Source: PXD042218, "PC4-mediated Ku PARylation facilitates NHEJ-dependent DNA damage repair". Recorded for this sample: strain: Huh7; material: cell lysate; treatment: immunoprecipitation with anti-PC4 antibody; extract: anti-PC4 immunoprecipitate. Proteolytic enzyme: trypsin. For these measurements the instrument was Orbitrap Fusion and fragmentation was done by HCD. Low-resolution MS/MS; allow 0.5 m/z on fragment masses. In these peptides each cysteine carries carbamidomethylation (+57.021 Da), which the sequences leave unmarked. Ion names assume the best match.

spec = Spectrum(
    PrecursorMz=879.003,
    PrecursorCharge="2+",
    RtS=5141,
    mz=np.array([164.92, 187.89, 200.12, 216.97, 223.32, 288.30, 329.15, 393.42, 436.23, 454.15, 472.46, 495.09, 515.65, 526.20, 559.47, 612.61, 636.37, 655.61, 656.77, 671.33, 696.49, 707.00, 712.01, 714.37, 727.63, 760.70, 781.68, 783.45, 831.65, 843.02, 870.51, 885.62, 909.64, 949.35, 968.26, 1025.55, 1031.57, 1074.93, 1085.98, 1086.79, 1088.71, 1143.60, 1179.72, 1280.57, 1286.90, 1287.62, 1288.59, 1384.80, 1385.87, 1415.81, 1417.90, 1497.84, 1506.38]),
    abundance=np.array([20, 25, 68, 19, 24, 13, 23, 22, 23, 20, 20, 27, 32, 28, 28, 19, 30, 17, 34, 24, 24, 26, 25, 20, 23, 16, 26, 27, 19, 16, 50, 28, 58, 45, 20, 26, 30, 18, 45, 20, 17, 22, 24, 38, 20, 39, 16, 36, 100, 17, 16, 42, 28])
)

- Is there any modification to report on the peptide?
  No reportable modification.

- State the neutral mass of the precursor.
  1755.991 Da [(m/z − 1.00728) × 2].

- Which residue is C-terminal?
  Lysine, i.e. K.

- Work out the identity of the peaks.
  b5-17 at 454.15, b13^2+ at 636.37, y6 at 656.77, b7 at 671.33, y7 at 727.63, b8 at 831.65, y9-17 at 909.64, y12 at 1286.90, b14 at 1384.80, y13 at 1415.81, b15 at 1497.84

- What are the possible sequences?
  AAAKESLCQAALGLILK [0.99]

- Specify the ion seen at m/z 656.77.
  Identity of m/z 656.77: y6 - the last 6 residues (LGLILK), charge 1+.